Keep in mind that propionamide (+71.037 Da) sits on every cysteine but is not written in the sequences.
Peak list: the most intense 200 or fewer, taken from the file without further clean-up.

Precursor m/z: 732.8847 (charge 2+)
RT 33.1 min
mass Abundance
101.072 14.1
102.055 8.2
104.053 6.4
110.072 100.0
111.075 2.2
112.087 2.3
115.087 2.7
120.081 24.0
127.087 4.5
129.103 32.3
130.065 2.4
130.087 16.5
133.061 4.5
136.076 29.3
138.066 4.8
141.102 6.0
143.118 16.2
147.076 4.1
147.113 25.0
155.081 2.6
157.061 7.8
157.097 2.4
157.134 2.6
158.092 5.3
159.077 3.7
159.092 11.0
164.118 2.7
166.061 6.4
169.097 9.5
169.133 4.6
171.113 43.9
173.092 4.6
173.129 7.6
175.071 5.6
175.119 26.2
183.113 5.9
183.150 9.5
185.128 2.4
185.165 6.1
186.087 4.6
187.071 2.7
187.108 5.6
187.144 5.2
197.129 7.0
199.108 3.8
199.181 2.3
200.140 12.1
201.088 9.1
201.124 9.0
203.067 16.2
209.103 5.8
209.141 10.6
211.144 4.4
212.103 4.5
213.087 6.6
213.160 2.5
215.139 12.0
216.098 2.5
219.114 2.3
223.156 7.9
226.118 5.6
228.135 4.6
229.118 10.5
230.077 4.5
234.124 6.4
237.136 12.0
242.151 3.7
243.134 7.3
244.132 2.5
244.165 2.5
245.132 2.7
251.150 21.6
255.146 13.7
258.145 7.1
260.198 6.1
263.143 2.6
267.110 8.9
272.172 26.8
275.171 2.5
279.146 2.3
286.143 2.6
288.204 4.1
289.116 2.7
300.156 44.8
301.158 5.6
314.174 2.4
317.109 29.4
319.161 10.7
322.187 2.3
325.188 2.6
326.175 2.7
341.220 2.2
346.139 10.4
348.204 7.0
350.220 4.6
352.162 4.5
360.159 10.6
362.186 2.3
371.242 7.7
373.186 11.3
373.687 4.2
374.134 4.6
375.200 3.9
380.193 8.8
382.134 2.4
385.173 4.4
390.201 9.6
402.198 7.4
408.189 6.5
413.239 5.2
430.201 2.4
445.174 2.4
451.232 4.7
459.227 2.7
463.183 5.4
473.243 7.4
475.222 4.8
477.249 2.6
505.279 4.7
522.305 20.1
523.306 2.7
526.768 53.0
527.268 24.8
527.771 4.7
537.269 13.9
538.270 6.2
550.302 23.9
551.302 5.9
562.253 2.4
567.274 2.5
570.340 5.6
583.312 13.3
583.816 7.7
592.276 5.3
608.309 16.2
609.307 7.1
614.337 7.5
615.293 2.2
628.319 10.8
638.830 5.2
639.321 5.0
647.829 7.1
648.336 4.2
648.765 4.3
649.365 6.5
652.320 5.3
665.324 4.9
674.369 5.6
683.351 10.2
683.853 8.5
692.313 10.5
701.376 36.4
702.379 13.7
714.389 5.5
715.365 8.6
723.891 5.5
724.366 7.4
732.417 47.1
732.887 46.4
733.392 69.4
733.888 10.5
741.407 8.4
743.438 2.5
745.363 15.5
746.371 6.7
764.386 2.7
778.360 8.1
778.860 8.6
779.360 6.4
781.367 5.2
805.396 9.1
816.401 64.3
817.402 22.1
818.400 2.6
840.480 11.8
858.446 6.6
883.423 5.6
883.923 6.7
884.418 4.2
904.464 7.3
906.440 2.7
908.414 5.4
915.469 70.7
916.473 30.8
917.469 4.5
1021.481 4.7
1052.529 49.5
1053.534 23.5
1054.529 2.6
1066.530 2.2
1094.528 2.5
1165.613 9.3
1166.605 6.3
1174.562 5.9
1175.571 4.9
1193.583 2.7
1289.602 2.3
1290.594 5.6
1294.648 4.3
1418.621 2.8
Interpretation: VAELHVDSGWVPR
Reliability: very high
Modified residues: none | Monoisotopic mass: 1463.7521 Da | Precursor mass error: +1.9 ppm | Explained intensity: 56% | Backbone bonds with an ion: 11 of 12 | Precursor neutral mass: 1463.755 Da | Order not shown by the fragments: G9-W10
Fragment matches: 102.06 imm(E) | 110.07 imm(H) | 111.08 imm(H) isotope | 112.09 imm(R-NH3) | 143.12 a2 | 158.09 y1-NH3 | 159.09 imm(W) | 169.13 int(VP-CO) | 171.11 b2 | 173.09 int(AE-CO) | 175.07 int(DS-CO) | 175.12 y1 | 197.13 int(VP) | 201.09 int(AE) | 203.07 int(DS) | 209.14 int(HV-CO) | 215.14 int(EL-CO) | 223.16 int(LH-CO) | 237.14 int(HV) | 243.13 int(EL) | 251.15 int(LH) | 255.15 y2-NH3 | 272.17 y2 | 300.16 b3 | 301.16 b3 isotope | 314.17 int(AEL) | 325.19 b6++ | 350.22 int(LHV) | 352.16 int(HVD) | 371.24 y3 | 380.19 int(ELH) | 413.24 b4 | 451.23 int(AELH) | 522.31 a5 | 523.31 a5 isotope | 526.77 y9++ | 527.27 y9++ isotope | 527.77 y9++ 2nd isotope | 550.30 b5 | 551.30 b5 isotope | 583.31 y10++ | 583.82 y10++ isotope | 614.34 y5 | 638.83 y11-H2O++ | 639.32 y11-NH3++ | 647.83 y11++ | 648.34 y11++ isotope | 649.37 b6 | 683.35 y12++ | 683.85 y12++ isotope | 701.38 y6 | 702.38 y6 isotope | 724.37 p-NH3++ | 732.89 p++ | 733.39 p++ isotope | 733.89 p++ 2nd isotope | 816.40 y7 | 817.40 y7 isotope | 818.40 y7 2nd isotope | 915.47 y8 | 916.47 y8 isotope | 917.47 y8 2nd isotope | 1052.53 y9 | 1053.53 y9 isotope | 1054.53 y9 2nd isotope | 1066.53 a10 | 1094.53 b10 | 1165.61 y10 | 1294.65 y11

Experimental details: enzyme=trypsin. MS used: Q Exactive.